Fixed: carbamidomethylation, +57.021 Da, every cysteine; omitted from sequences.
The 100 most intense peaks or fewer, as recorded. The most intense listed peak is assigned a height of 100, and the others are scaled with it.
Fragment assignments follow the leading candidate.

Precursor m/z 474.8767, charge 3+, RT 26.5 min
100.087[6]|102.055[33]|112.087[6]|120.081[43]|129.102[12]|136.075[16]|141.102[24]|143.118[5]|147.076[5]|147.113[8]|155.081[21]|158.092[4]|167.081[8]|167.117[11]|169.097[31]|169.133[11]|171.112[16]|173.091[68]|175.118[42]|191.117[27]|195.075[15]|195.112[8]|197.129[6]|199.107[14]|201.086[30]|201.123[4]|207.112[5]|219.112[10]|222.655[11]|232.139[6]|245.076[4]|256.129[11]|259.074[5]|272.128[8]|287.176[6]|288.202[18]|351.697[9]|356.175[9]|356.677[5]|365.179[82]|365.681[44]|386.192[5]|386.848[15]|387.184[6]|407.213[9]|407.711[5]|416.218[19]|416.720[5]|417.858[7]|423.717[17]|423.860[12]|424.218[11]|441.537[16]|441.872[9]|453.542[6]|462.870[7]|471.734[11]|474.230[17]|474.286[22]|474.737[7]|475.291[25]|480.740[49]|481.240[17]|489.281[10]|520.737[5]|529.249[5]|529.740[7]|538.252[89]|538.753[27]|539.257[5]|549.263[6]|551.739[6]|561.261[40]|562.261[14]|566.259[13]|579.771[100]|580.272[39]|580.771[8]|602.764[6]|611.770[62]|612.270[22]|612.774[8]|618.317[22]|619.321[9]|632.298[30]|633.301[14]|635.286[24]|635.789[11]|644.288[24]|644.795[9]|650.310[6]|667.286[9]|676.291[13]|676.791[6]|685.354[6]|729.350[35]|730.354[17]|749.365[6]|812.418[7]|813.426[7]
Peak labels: y1 at 175.118, y3++ at 222.655, y4++ at 287.176, y5++ at 351.697, y6++ at 416.218, y7++ at 480.740, y8++ at 538.252, y9++ at 611.770, y10++ at 676.291, b2 at 201.086, y1-NH3 at 158.092, y5-NH3 at 685.354, y6-H2O at 813.426, y6-H2O++ at 407.213, y7-H2O++ at 471.734, y8-H2O++ at 529.249, y8-NH3++ at 529.740, y9-CH4SO++ at 579.771, y9-H2O++ at 602.764, y10-CH4SO++ at 644.288, y10-H2O++ at 667.286, a2 at 173.091, prec-CH4SO+++ at 453.542, imm(E) at 102.055, imm(R-NH3) at 112.087, y6-H2O++ isotope at 407.711, y6++ isotope at 416.720, y7++ isotope at 481.240, y8++ isotope at 538.753, y8++ 2nd isotope at 539.257, y9-CH4SO++ isotope at 580.272, y9-CH4SO++ 2nd isotope at 580.771, y9++ isotope at 612.270, y9++ 2nd isotope at 612.774, y10-CH4SO++ isotope at 644.795, y10++ isotope at 676.791
Suggested sequence: AEM[+15.9949]DEEEELRR
Certainty: 0.99
Other candidates: none
Mods: oxidation on M3
Chemical formula: C55H91N17O25S
Calculated monoisotopic mass: 1421.6093 Da
Share of listed intensity explained: 45%
Bond coverage: 9 of 10
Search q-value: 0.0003
Neutral mass: 1421.608 Da
Order not fixed by the main ion series: L9-R10
Probable second peptide in the scan: FAPASPSDR/2 at m/z 474.23, with b2 at 219.112, b5 at 474.230, y5 at 561.261, y6 at 632.298, y7 at 729.350

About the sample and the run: The sample was sourced from Marchantia polymorpha. Experimental condition: run type: fraction series; material: thallus with rhizoids; pooled conditions: Tak-1, Tak-2, Mpfer-1, Mpmri-1; extract: strong cation exchange fractionation; fraction: SCX fraction 6. The protease used was trypsin. The peptide ions were fragmented by HCD; the mass spectrometer was Q Exactive Plus.